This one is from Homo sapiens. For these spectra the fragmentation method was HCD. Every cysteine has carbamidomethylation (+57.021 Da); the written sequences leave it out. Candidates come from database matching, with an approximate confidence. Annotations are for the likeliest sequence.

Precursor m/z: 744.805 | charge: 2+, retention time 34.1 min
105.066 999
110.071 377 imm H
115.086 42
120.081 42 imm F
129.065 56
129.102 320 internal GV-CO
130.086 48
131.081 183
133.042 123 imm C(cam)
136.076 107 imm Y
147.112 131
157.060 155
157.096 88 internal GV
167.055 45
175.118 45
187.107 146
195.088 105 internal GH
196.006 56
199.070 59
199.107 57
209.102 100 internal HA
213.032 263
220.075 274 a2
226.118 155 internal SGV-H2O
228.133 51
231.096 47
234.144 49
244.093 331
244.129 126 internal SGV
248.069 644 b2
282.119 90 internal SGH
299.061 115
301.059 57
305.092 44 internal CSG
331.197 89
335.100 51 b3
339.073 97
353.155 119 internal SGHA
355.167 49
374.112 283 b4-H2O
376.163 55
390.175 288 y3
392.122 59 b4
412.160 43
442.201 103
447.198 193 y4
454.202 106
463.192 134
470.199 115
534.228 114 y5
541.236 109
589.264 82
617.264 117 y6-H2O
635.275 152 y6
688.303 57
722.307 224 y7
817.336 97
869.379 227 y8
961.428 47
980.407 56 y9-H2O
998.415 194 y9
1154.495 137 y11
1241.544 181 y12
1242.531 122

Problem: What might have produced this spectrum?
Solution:
1. SCSGVEFSTSGHAY 0.99

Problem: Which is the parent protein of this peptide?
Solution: Non-selective voltage-gated ion channel VDAC3 (VDAC3, Q9Y277), residues 35 to 48.

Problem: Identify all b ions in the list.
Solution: b2, b3 and b4.

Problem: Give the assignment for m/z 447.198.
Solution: The m/z 447.198 peak is y4, meaning the last 4 residues (GHAY), charge 1+.

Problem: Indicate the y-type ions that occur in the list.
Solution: y3, y4, y5, y6, y7, y8, y9, y11 and y12.